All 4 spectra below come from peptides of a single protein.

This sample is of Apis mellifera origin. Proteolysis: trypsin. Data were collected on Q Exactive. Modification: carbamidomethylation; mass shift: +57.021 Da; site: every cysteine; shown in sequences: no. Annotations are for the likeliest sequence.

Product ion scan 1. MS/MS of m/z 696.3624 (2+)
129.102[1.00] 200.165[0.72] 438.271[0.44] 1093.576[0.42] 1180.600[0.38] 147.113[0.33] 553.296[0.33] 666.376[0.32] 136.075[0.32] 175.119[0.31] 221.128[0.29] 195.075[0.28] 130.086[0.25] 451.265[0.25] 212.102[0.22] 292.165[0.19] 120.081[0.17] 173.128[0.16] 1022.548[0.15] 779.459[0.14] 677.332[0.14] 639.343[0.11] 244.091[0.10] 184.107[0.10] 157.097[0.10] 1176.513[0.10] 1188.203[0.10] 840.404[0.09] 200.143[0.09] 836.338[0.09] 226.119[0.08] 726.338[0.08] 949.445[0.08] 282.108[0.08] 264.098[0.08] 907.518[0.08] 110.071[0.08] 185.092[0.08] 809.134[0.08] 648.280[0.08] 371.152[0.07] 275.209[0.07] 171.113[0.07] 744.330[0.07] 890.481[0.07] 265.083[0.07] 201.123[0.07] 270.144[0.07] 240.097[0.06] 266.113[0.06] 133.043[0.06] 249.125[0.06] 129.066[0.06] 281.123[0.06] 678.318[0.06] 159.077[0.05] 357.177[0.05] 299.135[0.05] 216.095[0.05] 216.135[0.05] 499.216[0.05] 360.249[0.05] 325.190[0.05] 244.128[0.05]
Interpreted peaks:
- 147.11: y1
- 275.21: y2
- 438.27: y3
- 553.30: y4
- 666.38: y5
- 779.46: y6
- 907.52: y7
- 1022.55: y8
- 1093.58: y9
- 1180.60: y10
- 639.34: y11^2+
- 212.10: b2
- 299.14: b3
- 726.34: b7
- 129.10: y1-18
- 130.09: y1-17
- 890.48: y7-17
- 195.08: b2-17
- 281.12: b3-18
- 282.11: b3-17
- 184.11: a2
- 157.10: PS-28 internal
- 159.08: SA internal
- 185.09: PS internal
- 216.10: DQ-28 internal
- 244.09: DQ internal
- 292.17: YK internal
- 357.18: DQL internal
- 371.15: PSAD internal
- 499.22: PSADQ internal
- 136.08: immonium Y
Leading candidate: NPSADQLIDYKK
Confidence in the match: high

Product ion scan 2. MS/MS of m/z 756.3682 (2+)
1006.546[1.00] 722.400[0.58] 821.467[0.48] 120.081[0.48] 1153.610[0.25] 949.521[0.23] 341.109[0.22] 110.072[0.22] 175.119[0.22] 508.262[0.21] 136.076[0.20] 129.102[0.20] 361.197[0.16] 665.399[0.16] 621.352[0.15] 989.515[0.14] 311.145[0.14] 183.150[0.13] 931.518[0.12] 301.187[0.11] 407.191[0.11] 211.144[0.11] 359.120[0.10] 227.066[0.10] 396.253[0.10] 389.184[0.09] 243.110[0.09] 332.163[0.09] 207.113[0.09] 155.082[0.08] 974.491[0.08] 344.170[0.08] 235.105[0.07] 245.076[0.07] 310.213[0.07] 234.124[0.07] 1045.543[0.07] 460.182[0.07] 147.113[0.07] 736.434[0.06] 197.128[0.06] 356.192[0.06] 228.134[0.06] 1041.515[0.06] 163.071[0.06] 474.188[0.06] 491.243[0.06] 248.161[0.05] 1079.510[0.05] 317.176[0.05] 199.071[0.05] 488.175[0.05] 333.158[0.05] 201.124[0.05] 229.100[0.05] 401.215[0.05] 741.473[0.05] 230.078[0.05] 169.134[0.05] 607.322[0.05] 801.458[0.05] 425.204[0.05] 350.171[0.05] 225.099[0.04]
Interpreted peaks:
- 175.12: y1
- 361.20: y2
- 508.26: y3
- 621.35: y4
- 722.40: y5
- 821.47: y6
- 949.52: y7
- 1006.55: y8
- 1153.61: y9
- 245.08: b2
- 359.12: b3
- 344.17: y2-17
- 491.24: y3-17
- 931.52: y7-18
- 989.52: y8-17
- 227.07: b2-18
- 341.11: b3-18
- 488.18: b4-18
- 201.12: VT internal
- 228.13: QV internal
- 230.08: DN internal
- 333.16: FGQ internal
- 120.08: immonium F
Leading candidate: EDNFGQVTLFWR
Confidence in the match: high

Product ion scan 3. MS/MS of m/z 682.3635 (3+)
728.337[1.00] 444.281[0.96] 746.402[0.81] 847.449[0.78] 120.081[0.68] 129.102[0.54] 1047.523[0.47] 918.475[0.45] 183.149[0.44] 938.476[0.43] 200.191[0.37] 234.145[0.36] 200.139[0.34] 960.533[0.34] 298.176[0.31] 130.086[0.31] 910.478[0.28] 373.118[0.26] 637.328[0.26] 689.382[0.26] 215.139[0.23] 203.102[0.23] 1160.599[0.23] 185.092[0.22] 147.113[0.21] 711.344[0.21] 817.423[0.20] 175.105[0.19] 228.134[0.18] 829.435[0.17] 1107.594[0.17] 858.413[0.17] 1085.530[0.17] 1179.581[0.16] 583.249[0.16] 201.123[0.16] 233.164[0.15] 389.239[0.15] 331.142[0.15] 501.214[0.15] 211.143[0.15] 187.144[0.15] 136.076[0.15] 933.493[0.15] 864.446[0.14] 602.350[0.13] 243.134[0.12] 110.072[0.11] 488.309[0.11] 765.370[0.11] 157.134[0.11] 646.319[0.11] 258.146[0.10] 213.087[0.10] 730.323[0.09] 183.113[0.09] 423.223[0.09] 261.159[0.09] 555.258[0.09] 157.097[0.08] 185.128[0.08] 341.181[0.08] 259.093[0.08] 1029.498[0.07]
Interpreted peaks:
- 147.11: y1
- 234.15: y2
- 444.28: y4
- 602.35: y6
- 689.38: y7
- 746.40: y8
- 847.45: y9
- 960.53: y10
- 1107.59: y11
- 228.13: b2
- 728.34: b6
- 938.48: b8
- 129.10: y1-18
- 130.09: y1-17
- 829.44: y9-18
- 200.14: a2
- 910.48: a8
- 183.11: IS-18 internal
- 183.15: PI-28 internal
- 185.09: PD-28 internal
- 187.14: LT-28 internal
- 201.12: IS internal
- 211.14: PI internal
- 213.09: PD internal
- 215.14: LT internal
- 233.16: IF-28 internal
- 261.16: IF internal
- 298.18: PIS internal
- 341.18: KPD internal
- 373.12: PDC internal
- 501.21: KPDC internal
- 583.25: PDCPI internal
- 730.32: PDCPIF internal
- 120.08: immonium F
Leading candidate: NLKPDCPIFLTGSGTPISK
Confidence in the match: high

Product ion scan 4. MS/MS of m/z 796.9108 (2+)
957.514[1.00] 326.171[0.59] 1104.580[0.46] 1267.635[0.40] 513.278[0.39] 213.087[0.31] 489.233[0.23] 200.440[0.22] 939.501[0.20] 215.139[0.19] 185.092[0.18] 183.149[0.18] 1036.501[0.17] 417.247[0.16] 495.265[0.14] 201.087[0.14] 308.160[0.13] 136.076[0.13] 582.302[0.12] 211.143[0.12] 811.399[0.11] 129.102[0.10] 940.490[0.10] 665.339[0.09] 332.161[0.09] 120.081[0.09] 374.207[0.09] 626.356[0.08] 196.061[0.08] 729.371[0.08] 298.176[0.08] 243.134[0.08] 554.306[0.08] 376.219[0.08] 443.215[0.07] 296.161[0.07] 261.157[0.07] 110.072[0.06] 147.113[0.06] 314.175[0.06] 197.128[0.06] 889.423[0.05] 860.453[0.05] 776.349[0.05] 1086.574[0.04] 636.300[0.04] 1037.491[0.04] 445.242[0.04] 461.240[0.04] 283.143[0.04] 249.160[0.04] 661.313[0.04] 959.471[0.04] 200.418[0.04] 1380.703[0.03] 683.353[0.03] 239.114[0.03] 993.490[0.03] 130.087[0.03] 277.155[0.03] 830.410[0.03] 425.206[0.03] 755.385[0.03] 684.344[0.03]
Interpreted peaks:
- 147.11: y1
- 376.22: y3
- 513.28: y4
- 626.36: y5
- 860.45: y7
- 957.51: y8
- 1104.58: y9
- 1267.64: y10
- 213.09: b2
- 326.17: b3
- 489.23: b4
- 636.30: b5
- 129.10: y1-18
- 130.09: y1-17
- 495.27: y4-18
- 939.50: y8-18
- 940.49: y8-17
- 1086.57: y9-18
- 308.16: b3-18
- 185.09: a2
- 298.18: a3
- 461.24: a4
- 183.15: PI-28 internal
- 211.14: PI internal
- 239.11: HT internal
- 249.16: IY-28 internal
- 261.16: FI internal
- 277.16: IY internal
- 332.16: FPS internal
- 374.21: PIY internal
- 445.24: PSFI internal
- 582.30: PSFIH internal
- 683.35: PSFIHT internal
- 110.07: immonium H
- 120.08: immonium F
- 136.08: immonium Y
Leading candidate: DPIYFPSFIHTQK
Confidence in the match: high

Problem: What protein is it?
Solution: Catalase (Cat, A0A7M7L745).

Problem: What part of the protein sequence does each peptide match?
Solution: NPSADQLIDYKK (91-102), NLKPDCPIFLTGSGTPISK (103-121), DPIYFPSFIHTQK (240-252), EDNFGQVTLFWR (521-532).

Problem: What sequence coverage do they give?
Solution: In residues: 56 of 597, or 9%.